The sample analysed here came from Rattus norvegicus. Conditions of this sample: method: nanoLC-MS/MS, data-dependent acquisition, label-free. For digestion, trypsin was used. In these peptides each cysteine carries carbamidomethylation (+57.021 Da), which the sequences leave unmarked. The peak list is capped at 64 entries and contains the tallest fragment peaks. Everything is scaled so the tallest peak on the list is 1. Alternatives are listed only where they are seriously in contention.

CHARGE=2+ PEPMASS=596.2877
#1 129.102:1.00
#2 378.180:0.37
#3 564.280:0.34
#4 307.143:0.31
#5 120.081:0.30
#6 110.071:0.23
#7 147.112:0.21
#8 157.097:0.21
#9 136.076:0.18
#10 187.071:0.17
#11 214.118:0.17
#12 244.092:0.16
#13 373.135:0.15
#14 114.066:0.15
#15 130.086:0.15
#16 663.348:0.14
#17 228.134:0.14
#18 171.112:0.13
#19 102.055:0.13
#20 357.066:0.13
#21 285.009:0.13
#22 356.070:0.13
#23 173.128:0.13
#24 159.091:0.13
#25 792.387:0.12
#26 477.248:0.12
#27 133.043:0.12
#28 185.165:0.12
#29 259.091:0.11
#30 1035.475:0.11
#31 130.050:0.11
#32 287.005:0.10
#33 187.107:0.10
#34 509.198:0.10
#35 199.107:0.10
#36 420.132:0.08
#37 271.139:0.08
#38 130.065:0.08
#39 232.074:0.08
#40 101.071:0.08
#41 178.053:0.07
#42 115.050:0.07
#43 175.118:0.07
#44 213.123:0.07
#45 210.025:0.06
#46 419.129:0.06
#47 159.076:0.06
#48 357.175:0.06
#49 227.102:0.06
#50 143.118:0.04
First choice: (carb)-LGGEEVSVACK
Assignment confidence: 0.90
Alternatives: n/a
Calculated mass: 1190.5601 Da
Mass error: +0.6 ppm
Share of listed intensity explained: 62%
Bond coverage: 10 of 10
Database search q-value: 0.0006
Source protein: Alpha-2-HS-glycoprotein (Ahsg, P24090)
Location: 238-248
Order taken from the database: none
Explained peaks:
- 129.102: a1+
- 378.180: y3+
- 564.280: y5+
- 307.143: y2+
- 147.112: y1+
- 157.097: b1+
- 187.071: GE internal
- 214.118: b2+
- 244.092: GGE internal
- 373.135: GGEE internal
- 130.086: y1-NH3+
- 663.348: y6+
- 171.112: VA internal
- 102.055: imm(E)
- 792.387: y7+
- 477.248: y4+
- 133.043: imm(C(cam))
- 259.091: EE internal
- 1035.475: y10+
- 187.107: VS internal
- 271.139: b3+
- 232.074: AC internal
- 115.050: GG internal
- 159.076: GE-CO internal
- 143.118: VA-CO internal